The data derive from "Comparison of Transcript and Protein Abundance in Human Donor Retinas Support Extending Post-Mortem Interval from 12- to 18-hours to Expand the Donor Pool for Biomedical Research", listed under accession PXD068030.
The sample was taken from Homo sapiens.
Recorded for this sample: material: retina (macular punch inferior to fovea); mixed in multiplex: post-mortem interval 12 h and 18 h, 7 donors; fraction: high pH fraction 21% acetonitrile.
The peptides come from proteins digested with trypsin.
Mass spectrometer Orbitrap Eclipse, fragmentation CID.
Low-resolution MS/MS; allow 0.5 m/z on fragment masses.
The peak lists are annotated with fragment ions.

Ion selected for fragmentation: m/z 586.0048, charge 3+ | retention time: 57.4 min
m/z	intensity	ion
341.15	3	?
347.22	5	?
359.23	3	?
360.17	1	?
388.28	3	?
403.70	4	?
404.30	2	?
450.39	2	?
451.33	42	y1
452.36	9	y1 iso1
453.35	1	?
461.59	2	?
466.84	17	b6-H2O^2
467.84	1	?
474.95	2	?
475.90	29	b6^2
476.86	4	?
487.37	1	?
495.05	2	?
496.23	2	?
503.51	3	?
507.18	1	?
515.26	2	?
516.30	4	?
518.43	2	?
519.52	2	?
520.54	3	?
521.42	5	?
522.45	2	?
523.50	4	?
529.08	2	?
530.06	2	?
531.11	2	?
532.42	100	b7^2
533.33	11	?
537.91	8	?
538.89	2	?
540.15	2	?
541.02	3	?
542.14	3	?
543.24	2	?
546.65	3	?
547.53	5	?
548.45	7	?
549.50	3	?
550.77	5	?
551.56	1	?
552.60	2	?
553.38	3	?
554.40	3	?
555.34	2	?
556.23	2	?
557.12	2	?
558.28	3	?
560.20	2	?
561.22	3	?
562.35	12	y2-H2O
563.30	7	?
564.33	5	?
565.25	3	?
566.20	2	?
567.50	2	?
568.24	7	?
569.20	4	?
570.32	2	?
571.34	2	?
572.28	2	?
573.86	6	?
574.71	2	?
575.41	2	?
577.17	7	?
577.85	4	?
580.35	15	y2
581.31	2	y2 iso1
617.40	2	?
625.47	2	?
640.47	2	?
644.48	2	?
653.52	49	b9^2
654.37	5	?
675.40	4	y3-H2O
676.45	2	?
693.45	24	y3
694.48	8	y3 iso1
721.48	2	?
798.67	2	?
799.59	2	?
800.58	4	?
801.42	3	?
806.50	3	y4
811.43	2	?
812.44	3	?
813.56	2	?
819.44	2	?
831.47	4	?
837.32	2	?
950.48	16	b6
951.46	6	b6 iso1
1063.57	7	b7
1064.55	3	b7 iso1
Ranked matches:
#1 [+304.2071]-SNEDSLILEK[+304.2071]	99%
Modified residues: a TMTpro tag on the N-terminus and a TMTpro tag on K10 | Calculated mass: 1754.9911 Da | Error: +0.8 ppm | Share of listed intensity explained: 58% | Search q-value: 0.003 | Organism: Homo sapiens | Order taken from the database: S1-L6